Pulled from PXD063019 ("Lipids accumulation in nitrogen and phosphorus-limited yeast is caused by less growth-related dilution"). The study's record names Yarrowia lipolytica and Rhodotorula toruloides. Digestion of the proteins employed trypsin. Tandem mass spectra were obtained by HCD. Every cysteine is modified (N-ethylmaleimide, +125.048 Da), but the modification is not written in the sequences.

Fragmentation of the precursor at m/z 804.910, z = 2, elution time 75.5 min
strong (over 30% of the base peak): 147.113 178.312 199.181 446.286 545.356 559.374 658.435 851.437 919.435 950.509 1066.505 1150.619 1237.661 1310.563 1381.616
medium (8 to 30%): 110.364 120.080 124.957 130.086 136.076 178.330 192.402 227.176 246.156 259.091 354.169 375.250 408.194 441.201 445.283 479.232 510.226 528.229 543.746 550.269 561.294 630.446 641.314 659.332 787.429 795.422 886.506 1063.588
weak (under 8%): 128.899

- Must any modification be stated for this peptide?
  Yes, the peptide carries oxidation on M15.

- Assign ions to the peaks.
  147.113 (y1) | 408.194 (y4) | 479.232 (y5) | 550.269 (y6) | 851.437 (y9) | 950.509 (y10) | 1063.588 (y11) | 1150.619 (y12) | 1237.661 (y13) | 259.091 (b2) | 659.332 (b6) | 130.086 (y1-NH3) | 886.506 (y10-CH4SO) | 354.169 (b3-H2O) | 441.201 (b4-H2O) | 528.229 (b5-H2O) | 641.314 (b6-H2O)

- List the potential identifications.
  EELSSIVSTLAAGGM(+15.99)K 0.99

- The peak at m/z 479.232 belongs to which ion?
  m/z 479.232 is identified as y5, representing the last 5 residues (AGGMK), charge 1+.

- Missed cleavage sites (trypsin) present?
  Missed sites: 0.

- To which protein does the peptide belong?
  Threonine dehydratase (FGENESH: predicted gene_2.4, A0A0K3C5L0, Rhodotorula toruloides), residues 495 to 510.